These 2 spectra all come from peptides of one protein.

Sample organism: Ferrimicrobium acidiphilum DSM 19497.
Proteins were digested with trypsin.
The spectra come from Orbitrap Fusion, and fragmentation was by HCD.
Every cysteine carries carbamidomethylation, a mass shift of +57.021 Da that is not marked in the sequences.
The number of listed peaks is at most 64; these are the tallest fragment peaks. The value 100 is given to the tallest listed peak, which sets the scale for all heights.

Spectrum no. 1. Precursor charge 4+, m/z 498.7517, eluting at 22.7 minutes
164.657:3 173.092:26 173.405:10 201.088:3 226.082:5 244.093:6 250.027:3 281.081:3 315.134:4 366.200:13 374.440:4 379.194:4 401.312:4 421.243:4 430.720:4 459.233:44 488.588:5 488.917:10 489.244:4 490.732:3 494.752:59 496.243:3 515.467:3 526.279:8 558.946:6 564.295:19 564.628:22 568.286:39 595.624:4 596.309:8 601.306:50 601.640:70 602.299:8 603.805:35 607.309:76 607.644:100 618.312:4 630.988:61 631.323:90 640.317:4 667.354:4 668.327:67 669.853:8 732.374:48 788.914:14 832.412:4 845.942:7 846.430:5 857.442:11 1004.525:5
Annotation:
366.200 y6++
430.720 y7++
459.233 y8++
494.752 y9++
568.286 y10++
379.194 y10+++
603.805 y11++
668.327 y12++
732.374 y13++
488.588 y13+++
788.914 y14++
526.279 y14+++
845.942 y15++
564.295 y15+++
607.309 y16+++
630.988 y17+++
173.092 b2
857.442 b8
201.088 internal AE
226.082 internal EN-H2O
244.093 internal EN
315.134 internal AEN
564.628 y15+++ M+1
607.644 y16+++ M+1
631.323 y17+++ M+1
Sequence: TAENLKEAFAGESQANRR
Confidence: firm, 99%
Other contenders: n/a

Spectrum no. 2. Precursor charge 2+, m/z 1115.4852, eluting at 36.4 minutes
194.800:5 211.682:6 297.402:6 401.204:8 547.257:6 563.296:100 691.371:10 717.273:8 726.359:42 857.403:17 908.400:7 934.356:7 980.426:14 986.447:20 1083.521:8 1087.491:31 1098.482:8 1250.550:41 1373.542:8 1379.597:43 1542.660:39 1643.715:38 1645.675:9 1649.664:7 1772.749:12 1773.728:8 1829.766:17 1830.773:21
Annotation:
563.296 y5
726.359 y6
857.403 y7
986.447 y8
1087.491 y9
1250.550 y10
1379.597 y11
1542.660 y12
1643.715 y13
1772.749 y14
1829.766 y15
401.204 b4
980.426 b9
1649.664 b14-H2O
1830.773 y15 M+1
Sequence: SAIEGETYEYTEMYPGFSR
Confidence: firm, 99%
Other contenders: n/a

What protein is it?
Rubrerythrin-1 (rbr1, A0A0D8FWX3).

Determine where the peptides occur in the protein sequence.
TAENLKEAFAGESQANRR (9-26), SAIEGETYEYTEMYPGFSR (85-103).

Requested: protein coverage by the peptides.
27% (37 of 139 residues).